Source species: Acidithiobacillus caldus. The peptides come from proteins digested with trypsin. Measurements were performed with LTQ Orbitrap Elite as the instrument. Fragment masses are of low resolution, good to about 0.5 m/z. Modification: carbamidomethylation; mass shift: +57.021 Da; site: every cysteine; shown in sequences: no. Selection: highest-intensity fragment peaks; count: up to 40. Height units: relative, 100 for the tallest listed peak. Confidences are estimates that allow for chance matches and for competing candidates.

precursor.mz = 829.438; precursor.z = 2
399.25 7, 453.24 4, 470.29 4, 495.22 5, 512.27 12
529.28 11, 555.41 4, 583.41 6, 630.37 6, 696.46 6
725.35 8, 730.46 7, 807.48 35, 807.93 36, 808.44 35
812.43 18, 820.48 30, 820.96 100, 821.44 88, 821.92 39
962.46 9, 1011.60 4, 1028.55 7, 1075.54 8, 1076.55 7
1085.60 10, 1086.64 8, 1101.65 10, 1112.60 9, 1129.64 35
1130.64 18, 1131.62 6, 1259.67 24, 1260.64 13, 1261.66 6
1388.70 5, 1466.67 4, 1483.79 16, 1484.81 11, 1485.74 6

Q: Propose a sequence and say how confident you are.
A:
* RLEAIINSMTPQER (prob. 0.99)

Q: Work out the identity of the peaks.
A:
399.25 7 [b3+], 453.24 4 [b4-NH3+], 470.29 4 [b4+], 495.22 5 [unassigned], 512.27 12 [y4-NH3+]
529.28 11 [y4+], 555.41 4 [a5+], 583.41 6 [b5+], 630.37 6 [y5+], 696.46 6 [b6+]
725.35 8 [unassigned], 730.46 7 [unassigned], 807.48 35 [unassigned], 807.93 36 [unassigned], 808.44 35 [unassigned]
812.43 18 [unassigned], 820.48 30 [prec-H2O++], 820.96 100 [unassigned], 821.44 88 [unassigned], 821.92 39 [unassigned]
962.46 9 [y8+], 1011.60 4 [b9-NH3+], 1028.55 7 [b9+], 1075.54 8 [y9+], 1076.55 7 [unassigned]
1085.60 10 [unassigned], 1086.64 8 [unassigned], 1101.65 10 [a10+], 1112.60 9 [b10-NH3+], 1129.64 35 [b10+]
1130.64 18 [b10+ isotope], 1131.62 6 [unassigned], 1259.67 24 [y11+], 1260.64 13 [y11+ isotope], 1261.66 6 [unassigned]
1388.70 5 [y12+], 1466.67 4 [b13-NH3+], 1483.79 16 [b13+], 1484.81 11 [unassigned], 1485.74 6 [unassigned]

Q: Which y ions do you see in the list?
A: y4, y5, y8, y9, y11 and y12.